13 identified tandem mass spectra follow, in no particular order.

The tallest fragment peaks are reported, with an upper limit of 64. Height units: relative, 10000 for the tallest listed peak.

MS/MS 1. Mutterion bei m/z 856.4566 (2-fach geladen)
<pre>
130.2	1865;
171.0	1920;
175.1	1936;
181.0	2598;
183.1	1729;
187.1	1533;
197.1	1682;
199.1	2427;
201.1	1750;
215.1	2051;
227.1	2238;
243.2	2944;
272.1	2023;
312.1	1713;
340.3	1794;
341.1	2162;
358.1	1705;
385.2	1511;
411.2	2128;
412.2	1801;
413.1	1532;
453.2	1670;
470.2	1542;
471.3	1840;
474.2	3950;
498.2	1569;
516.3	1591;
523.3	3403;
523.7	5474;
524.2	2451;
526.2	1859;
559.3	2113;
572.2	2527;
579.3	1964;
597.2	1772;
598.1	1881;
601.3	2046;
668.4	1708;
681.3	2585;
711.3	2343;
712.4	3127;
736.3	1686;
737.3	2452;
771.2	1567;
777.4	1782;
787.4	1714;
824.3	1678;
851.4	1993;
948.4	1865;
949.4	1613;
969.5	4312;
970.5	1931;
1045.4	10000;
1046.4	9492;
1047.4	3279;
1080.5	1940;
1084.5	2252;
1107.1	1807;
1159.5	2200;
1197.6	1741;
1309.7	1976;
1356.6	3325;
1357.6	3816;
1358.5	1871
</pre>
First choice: EIIPTLPPDFDWLR
Posterior probability: 0.99
Other candidates: none found
Formula: C82H122N18O22 | Share of listed intensity explained: 27% | Protein's organism: Trichodesmium erythraeum
Peak assignments:
175.1: y1
215.1: a2
243.2: b2
453.2: b4
474.2: y3
523.7: y8++
526.2: a5
572.2: y4-NH3
736.3: y5
851.4: y6
948.4: y7
1045.4: y8
1356.6: y11

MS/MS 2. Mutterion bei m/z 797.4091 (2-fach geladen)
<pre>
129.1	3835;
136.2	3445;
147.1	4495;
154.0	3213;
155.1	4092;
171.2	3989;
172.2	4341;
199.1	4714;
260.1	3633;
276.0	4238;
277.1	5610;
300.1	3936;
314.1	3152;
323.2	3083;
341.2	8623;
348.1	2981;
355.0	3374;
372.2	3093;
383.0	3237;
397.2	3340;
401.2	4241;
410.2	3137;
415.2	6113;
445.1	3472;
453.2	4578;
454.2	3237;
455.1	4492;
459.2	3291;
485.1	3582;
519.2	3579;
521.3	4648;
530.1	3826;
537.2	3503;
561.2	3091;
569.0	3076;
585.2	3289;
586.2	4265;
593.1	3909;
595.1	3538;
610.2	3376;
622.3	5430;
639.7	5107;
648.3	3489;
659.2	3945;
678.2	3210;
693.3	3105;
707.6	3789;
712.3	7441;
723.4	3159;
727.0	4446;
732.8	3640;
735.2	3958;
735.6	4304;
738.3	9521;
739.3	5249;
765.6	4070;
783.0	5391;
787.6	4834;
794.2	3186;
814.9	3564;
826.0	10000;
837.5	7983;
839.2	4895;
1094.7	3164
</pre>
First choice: QANNTDLVSDLYLK
Posterior probability: 0.90
Other candidates: none found
Formula: C69H112N18O25 | Share of listed intensity explained: 17% | Protein's organism: Trichodesmium erythraeum
Peak assignments:
129.1: y1-H2O
136.2: immonium Y
147.1: y1
172.2: a2
260.1: y2
314.1: b3
738.3: y6
739.3: y6 13C
837.5: y7

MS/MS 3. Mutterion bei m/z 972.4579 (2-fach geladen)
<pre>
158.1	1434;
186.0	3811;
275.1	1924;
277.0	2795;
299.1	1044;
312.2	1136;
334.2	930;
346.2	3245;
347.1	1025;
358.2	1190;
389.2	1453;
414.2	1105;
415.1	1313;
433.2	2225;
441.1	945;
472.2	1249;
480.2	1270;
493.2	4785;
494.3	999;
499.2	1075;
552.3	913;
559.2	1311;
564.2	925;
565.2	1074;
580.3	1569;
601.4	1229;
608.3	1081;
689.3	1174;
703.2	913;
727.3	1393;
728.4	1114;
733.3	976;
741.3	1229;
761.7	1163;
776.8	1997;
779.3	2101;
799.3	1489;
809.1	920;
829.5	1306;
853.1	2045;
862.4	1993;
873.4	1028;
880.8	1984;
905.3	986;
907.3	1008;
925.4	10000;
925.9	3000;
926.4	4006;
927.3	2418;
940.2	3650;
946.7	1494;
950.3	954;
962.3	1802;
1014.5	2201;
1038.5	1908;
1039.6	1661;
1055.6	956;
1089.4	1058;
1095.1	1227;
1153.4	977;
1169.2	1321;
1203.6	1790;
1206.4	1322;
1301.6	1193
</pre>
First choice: NAIDSEM(ox)EIPTYAFAGAK
Posterior probability: 0.99
Other candidates: none found
Formula: C85H130N20O30S | Share of listed intensity explained: 29% | Protein's organism: Trichodesmium erythraeum
Peak assignments:
158.1: a2
186.0: b2
275.1: y3
299.1: b3
346.2: y4
414.2: b4
493.2: y5
494.3: y5 13C
564.2: y6
727.3: y7
925.4: y9
1038.5: y10

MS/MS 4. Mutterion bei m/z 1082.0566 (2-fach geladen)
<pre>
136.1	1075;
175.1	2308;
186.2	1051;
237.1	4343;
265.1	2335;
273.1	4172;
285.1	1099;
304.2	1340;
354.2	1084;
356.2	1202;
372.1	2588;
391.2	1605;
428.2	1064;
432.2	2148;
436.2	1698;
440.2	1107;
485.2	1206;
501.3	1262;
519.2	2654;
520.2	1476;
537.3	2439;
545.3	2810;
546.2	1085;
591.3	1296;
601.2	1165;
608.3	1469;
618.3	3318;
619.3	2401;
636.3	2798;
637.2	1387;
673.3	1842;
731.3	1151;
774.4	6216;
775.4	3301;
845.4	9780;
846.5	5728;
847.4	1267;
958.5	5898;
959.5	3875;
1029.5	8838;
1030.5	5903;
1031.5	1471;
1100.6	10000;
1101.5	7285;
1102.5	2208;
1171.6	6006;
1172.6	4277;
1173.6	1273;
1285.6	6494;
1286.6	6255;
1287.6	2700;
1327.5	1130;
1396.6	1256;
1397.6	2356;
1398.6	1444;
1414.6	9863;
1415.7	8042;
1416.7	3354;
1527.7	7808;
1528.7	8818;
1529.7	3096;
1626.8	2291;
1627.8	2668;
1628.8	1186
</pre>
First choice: TYSGQVIENAAALATQLQER
Posterior probability: 0.99
Other candidates: none found
Formula: C92H151N27O33 | Share of listed intensity explained: 80% | Protein's organism: Trichodesmium erythraeum
Peak assignments:
136.1: immonium Y
175.1: y1
237.1: a2
265.1: b2
304.2: y2
391.2: b4-H2O
432.2: y3
519.2: b5-H2O
537.3: b5
545.3: y4
546.2: y4 13C
608.3: a6
618.3: b6-H2O
636.3: b6
637.2: b6 13C
673.3: y5
731.3: b7-H2O
774.4: y6
775.4: y6 13C
845.4: y7
846.5: y7 13C
958.5: y8
959.5: y8 13C
1029.5: y9
1030.5: y9 13C
1100.6: y10
1101.5: y10 13C
1171.6: y11
1172.6: y11 13C
1285.6: y12
1286.6: y12 13C
1396.6: y13-H2O
1397.6: y13-NH3
1398.6: y13-NH3 13C
1414.6: y13
1415.7: y13 13C
1527.7: y14
1528.7: y14 13C
1626.8: y15
1627.8: y15 13C

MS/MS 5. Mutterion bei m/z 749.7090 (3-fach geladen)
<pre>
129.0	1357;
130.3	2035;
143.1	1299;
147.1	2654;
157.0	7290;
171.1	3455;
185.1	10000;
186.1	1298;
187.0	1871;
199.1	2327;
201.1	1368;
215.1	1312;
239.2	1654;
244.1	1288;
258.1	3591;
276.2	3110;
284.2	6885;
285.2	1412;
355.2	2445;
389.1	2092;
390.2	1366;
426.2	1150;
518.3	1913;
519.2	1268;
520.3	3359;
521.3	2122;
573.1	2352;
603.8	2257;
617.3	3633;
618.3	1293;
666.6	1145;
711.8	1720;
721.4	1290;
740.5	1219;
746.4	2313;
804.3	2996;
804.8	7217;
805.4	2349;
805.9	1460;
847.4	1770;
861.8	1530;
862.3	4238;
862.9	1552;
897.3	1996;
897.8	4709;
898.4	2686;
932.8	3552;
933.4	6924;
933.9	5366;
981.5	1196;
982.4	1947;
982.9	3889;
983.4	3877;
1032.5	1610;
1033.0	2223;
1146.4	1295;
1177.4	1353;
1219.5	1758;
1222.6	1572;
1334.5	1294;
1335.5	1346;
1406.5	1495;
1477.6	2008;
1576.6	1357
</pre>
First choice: ALVVAADGEEAGERFDVELEK
Posterior probability: 0.99
Other candidates: none found
Formula: C97H155N25O36 | Share of listed intensity explained: 44% | Protein's organism: Trichodesmium erythraeum
Peak assignments:
147.1: y1
157.0: a2
185.1: b2
258.1: y2-H2O
276.2: y2
284.2: b3
389.1: y3
518.3: y4
617.3: y5
618.3: y5 13C
711.8: y12++
804.8: y14++
862.3: y15++
897.8: y16++
933.4: y17++
982.9: y18++
1032.5: y19++

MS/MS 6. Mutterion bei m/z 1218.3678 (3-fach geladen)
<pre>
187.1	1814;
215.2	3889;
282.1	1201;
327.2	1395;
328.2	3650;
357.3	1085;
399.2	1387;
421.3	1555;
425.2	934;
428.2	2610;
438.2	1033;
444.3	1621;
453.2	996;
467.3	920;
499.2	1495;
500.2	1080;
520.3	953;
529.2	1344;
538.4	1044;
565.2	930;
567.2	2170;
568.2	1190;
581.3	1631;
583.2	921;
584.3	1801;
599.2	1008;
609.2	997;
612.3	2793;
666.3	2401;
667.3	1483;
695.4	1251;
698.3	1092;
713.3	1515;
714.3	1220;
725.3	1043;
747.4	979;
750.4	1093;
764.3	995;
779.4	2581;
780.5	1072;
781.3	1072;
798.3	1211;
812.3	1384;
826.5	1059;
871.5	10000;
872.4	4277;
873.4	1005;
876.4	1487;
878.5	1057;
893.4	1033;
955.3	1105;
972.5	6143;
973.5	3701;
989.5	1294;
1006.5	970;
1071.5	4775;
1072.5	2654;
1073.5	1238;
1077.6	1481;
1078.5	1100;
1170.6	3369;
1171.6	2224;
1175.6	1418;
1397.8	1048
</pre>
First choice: TLLAPLPIVQEVIINAAQGNSLNLVVTPQSDALIK
Posterior probability: 0.90
Other candidates: none found
Formula: C165H282N42O50 | Share of listed intensity explained: 46% | Protein's organism: Trichodesmium erythraeum
Peak assignments:
187.1: a2 or y3++
215.2: b2
328.2: b3
399.2: b4
444.3: y4
609.2: b6
871.5: y8
872.4: y8 13C
972.5: y9
973.5: y9 13C
1071.5: y10
1072.5: y10 13C
1170.6: y11
1171.6: y11 13C
1175.6: b11
1397.8: y13

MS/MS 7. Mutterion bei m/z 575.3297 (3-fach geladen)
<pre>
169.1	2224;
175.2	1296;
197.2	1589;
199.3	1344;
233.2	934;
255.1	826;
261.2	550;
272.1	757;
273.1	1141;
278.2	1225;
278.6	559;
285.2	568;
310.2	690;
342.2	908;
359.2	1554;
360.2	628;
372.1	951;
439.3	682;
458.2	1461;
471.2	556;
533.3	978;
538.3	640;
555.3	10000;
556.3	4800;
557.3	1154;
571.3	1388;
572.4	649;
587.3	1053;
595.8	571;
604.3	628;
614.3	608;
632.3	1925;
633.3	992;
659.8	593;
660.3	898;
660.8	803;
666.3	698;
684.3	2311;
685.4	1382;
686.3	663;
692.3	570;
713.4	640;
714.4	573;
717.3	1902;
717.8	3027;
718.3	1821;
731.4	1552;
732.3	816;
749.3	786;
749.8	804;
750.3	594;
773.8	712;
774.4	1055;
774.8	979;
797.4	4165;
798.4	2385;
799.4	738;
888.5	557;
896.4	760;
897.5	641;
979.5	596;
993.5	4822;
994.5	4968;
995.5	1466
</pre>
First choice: LFSGQVVPVIEPVSPR
Posterior probability: 0.99
Other candidates: none found
Formula: C80H130N20O22 | Share of listed intensity explained: 57% | Protein's organism: Trichodesmium erythraeum
Peak assignments:
175.2: y1
233.2: a2
255.1: y2-NH3
261.2: b2
272.1: y2
278.2: y5++
342.2: y3-NH3
359.2: y3
458.2: y4
533.3: b5
555.3: y5
556.3: y5 13C
587.3: y11-H2O++
604.3: a6
614.3: b6-H2O
632.3: b6
633.3: b6 13C
660.3: y12++
666.3: y6-H2O
684.3: y6
713.4: b7-H2O
717.8: b14-H2O++
731.4: b7
797.4: y7
798.4: y7 13C
896.4: y8
993.5: y9

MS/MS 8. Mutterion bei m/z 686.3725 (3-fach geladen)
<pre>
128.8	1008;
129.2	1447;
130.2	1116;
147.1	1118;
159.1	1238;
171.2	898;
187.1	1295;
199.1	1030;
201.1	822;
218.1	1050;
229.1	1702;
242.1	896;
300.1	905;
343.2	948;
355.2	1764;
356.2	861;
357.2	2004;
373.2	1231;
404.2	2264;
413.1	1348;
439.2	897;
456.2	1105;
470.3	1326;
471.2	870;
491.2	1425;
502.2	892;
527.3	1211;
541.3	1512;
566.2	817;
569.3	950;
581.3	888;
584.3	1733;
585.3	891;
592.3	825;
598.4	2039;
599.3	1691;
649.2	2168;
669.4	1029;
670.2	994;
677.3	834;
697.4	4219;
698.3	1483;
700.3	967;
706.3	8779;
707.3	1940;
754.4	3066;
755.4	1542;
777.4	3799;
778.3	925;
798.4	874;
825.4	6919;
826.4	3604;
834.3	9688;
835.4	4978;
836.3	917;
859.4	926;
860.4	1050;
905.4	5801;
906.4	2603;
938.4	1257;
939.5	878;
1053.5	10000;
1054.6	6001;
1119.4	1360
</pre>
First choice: KLIDAGVGAIDVAGAGGTSWAK
Posterior probability: 0.99
Other candidates: none found
Formula: C91H149N25O29 | Share of listed intensity explained: 75% | Protein's organism: Trichodesmium erythraeum
Peak assignments:
147.1: y1
159.1: immonium W
218.1: y2
242.1: b2
355.2: b3
404.2: y3
413.1: b9++
470.3: b4
491.2: y4
527.3: b11++
541.3: b5
581.3: b6-NH3
592.3: y5
598.4: b6
649.2: y6
669.4: a7
697.4: b7
698.3: b7 13C
706.3: y7
707.3: y7 13C
754.4: b8
755.4: b8 13C
777.4: y8
778.3: y8 13C
825.4: b9
826.4: b9 13C
834.3: y9
835.4: y9 13C
905.4: y10
906.4: y10 13C
1053.5: b11
1054.6: b11 13C
1119.4: y12

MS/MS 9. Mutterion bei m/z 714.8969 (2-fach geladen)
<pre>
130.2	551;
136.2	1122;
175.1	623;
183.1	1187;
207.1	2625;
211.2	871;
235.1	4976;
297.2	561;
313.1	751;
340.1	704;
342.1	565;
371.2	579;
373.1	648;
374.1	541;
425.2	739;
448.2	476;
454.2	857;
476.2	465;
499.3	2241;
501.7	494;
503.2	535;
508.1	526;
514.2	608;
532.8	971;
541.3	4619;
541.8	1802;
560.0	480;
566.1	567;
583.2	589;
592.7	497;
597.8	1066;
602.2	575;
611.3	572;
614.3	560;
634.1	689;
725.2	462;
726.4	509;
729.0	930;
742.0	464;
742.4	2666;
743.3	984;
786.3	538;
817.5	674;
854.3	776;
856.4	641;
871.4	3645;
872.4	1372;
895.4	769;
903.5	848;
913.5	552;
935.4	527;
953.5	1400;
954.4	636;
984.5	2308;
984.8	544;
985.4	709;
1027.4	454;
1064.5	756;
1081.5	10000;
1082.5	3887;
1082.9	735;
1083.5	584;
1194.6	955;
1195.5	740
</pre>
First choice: YALPIENEPVRK
Posterior probability: 0.99
Other candidates: none found
Formula: C65H105N17O19 | Share of listed intensity explained: 61% | Protein's organism: Trichodesmium erythraeum
Peak assignments:
207.1: a2
235.1: b2
499.3: y4
532.8: y9-H2O++ or y9-NH3++
541.3: y9++
597.8: y10++
611.3: y5-NH3
742.4: y6
743.3: y6 13C
854.3: y7-NH3
871.4: y7
872.4: y7 13C
913.5: b8-NH3
984.5: y8
1027.4: b9
1064.5: y9-NH3
1081.5: y9
1082.5: y9 13C
1194.6: y10
1195.5: y10 13C

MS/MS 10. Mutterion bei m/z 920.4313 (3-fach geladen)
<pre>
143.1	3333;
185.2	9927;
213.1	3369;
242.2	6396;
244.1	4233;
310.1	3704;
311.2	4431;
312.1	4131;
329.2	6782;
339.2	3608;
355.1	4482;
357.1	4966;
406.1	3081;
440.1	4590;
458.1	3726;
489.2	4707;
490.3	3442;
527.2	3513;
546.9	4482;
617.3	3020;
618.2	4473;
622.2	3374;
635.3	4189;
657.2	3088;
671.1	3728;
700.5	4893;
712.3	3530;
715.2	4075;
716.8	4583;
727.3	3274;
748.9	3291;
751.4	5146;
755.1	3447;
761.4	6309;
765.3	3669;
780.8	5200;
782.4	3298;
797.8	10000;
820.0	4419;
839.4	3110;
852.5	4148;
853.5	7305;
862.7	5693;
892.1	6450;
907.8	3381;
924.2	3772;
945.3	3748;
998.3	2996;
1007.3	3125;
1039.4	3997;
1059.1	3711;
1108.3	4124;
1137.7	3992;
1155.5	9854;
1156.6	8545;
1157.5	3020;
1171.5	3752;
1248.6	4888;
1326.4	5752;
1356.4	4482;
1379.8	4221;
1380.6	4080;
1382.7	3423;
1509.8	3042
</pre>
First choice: EGGLITTTDAYNQHEYIAFQDTSGK
Posterior probability: 0.90
Other candidates: none found
Formula: C120H179N31O44 | Share of listed intensity explained: 10% | Protein's organism: Trichodesmium erythraeum
Peak assignments:
244.1: b3
357.1: b4
635.3: y6
751.4: b14++
782.4: y7
853.5: y8

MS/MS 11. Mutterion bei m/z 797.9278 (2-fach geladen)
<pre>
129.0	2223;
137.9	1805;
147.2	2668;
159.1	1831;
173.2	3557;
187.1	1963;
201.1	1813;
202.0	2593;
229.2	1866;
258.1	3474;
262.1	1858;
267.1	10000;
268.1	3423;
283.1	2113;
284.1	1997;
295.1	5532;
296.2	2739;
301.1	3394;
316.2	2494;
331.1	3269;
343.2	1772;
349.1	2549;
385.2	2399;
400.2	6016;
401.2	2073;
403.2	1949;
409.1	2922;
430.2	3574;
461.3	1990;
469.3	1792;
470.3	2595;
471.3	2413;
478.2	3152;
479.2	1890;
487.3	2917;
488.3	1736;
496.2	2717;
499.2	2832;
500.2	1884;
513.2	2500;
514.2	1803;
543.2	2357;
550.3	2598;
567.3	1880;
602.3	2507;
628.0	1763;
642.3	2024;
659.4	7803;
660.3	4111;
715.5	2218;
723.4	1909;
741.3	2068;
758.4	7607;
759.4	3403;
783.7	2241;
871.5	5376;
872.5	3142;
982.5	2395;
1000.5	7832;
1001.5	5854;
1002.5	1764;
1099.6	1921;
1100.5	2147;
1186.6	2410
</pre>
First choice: FFNSVEIVGDQVIK
Posterior probability: 0.99
Other candidates: none found
Formula: C74H115N17O22 | Share of listed intensity explained: 51% | Protein's organism: Trichodesmium erythraeum
Peak assignments:
129.0: y1-H2O
147.2: y1
267.1: a2
295.1: b2
409.1: b3
469.3: y4-H2O
470.3: y4-NH3
478.2: b4-H2O
487.3: y4
496.2: b4
550.3: y10++
567.3: a5
602.3: y5
642.3: y6-NH3
659.4: y6
660.3: y6 13C
758.4: y7
759.4: y7 13C
871.5: y8
872.5: y8 13C
982.5: y9-H2O
1000.5: y9
1001.5: y9 13C
1099.6: y10
1186.6: y11

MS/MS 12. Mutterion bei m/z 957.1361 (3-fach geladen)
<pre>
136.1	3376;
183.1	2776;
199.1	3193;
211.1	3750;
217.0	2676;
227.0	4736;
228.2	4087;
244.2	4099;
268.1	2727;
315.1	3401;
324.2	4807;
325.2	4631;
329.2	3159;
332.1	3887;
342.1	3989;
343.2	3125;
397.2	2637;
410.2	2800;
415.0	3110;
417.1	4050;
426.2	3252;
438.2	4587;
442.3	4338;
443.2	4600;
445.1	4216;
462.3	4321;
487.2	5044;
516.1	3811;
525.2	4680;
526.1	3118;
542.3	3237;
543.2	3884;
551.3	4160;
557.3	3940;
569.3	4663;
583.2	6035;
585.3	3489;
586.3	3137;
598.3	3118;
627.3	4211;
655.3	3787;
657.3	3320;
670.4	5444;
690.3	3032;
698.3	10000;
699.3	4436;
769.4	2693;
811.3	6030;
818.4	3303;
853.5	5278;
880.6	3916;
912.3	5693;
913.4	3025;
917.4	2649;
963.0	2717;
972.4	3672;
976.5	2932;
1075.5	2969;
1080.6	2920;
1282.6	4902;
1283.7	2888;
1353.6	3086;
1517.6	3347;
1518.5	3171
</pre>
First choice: GGIPLLFPIC(cam)GNLPEDTYTLDGESYK
Posterior probability: 0.90
Other candidates: none found
Formula: C130H197N29O42S | Share of listed intensity explained: 25% | Protein's organism: Trichodesmium erythraeum
Peak assignments:
136.1: immonium Y
397.2: y3
410.2: a5
438.2: b5
526.1: y4
551.3: b6
583.2: y5
698.3: b7 or y6
811.3: y7
912.3: y8
913.4: y8 13C
1075.5: y9
1517.6: y13
1518.5: y13 13C

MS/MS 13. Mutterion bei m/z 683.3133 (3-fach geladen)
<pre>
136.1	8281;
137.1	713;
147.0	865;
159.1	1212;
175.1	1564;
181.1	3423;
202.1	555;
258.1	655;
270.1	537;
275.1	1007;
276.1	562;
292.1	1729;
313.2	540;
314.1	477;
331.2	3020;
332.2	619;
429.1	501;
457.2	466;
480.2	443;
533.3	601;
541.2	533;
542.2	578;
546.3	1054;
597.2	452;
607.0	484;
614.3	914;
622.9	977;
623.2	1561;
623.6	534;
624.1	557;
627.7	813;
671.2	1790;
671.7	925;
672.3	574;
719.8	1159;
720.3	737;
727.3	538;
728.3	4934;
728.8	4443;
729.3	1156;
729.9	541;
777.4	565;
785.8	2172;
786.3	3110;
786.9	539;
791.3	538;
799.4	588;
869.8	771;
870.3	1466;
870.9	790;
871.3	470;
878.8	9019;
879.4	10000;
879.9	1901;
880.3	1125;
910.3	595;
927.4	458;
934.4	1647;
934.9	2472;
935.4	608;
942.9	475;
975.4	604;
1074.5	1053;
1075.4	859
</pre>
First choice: YQWDNSYFQQEIDRR
Posterior probability: 0.99
Other candidates: none found
Formula: C91H126N26O29 | Share of listed intensity explained: 50% | Protein's organism: Trichodesmium erythraeum
Peak assignments:
136.1: immonium Y
159.1: immonium W
175.1: y1
275.1: b2-NH3
292.1: b2
313.2: y2-H2O
331.2: y2
429.1: y3-NH3
542.2: y4-NH3
546.3: y8++
627.7: y9++
671.2: y10++ or y5-NH3
719.8: y11-NH3++ or y11-H2O++
728.3: y11++
786.3: y12++
799.4: y6-NH3
870.3: y13-NH3++ or y13-H2O++
879.4: y13++
927.4: y7-NH3
934.4: y14-NH3++ or y14-H2O++
942.9: y14++
1074.5: y8-NH3
1075.4: y8-NH3 13C

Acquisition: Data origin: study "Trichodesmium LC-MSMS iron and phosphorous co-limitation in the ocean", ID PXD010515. The sample was prepared from Trichodesmium erythraeum IMS101. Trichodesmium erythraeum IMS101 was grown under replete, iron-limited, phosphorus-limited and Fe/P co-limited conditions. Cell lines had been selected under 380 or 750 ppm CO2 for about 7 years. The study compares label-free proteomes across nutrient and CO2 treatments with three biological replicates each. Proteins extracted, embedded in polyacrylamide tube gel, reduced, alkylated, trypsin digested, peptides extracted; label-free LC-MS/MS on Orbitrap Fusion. Peptides were generated by digestion with trypsin. Instrument for these spectra: Orbitrap Fusion. Fragment m/z values are accurate only to about 0.5.